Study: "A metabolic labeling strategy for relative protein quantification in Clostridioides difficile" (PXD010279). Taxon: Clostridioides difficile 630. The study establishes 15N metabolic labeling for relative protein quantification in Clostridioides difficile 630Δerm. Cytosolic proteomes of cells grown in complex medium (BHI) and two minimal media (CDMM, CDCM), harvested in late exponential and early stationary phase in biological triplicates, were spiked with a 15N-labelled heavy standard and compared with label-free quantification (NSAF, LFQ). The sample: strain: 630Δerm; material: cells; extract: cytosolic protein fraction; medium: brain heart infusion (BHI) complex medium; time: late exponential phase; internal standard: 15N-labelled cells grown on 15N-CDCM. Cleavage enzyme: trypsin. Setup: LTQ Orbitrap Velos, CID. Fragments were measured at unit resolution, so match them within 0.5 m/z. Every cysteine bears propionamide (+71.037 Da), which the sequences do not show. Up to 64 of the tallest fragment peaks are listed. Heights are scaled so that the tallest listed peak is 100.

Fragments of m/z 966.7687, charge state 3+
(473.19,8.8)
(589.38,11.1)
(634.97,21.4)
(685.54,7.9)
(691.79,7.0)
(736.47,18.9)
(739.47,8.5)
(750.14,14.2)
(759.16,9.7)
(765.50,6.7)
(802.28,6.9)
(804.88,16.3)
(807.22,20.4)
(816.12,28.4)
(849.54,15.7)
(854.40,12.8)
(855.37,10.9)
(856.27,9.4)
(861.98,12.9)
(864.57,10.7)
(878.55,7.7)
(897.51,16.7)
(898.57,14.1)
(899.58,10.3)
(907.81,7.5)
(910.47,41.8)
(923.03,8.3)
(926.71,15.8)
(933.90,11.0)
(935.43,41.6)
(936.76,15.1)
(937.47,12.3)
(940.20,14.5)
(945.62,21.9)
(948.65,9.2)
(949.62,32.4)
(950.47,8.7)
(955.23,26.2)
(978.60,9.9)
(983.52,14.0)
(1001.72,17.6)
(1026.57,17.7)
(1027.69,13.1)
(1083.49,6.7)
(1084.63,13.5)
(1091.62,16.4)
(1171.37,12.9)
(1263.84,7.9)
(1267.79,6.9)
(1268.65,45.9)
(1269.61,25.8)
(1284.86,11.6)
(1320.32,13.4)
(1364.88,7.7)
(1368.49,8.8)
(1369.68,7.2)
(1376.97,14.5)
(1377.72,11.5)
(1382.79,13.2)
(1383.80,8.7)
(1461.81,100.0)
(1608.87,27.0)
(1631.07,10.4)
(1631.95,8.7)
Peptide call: DFGVDHIIEGGQTM[Oxidation]NPSTEDFM[Oxidation]NAIK (0.99)
Elemental formula: C123H188N32O45S2; Calculated mass: 2897.2848 Da; Precursor error: -0.2 ppm; Share of listed intensity explained: 38%; From protein: Phosphatase (CD630_25610, Q182P9); Position in protein: 349-374; Species: Clostridioides difficile; Measured neutral mass: 2897.284 Da
Fragment assignments:
ion	m/z
y6	739.47
y7 +D	854.40
y8 +E	983.52
y9 +T	1084.63
y10 +S	1171.37
y12 +NP	1382.79
y12^2+	691.79
y13^2+ +M[Oxidation]	765.50
y18^2+	1001.72
b8	897.51
b9 +E	1026.57
b10 +G	1083.49
b13^2+ +GQT	685.54
b14^2+ +M[Oxidation]	759.16
b16^2+ +NP	864.57
b17^2+ +S	907.81
b23^2+	1284.86
b24^2+ +A	1320.32
b25^2+ +I	1376.97
b14-18^2+	750.14
b18-18^2+	949.62
b12^2+ or y11^2+	634.97
y14^2+ or b15^2+	816.12
y11 or b12	1268.65
b9 isotope	1027.69
y12 isotope	1383.80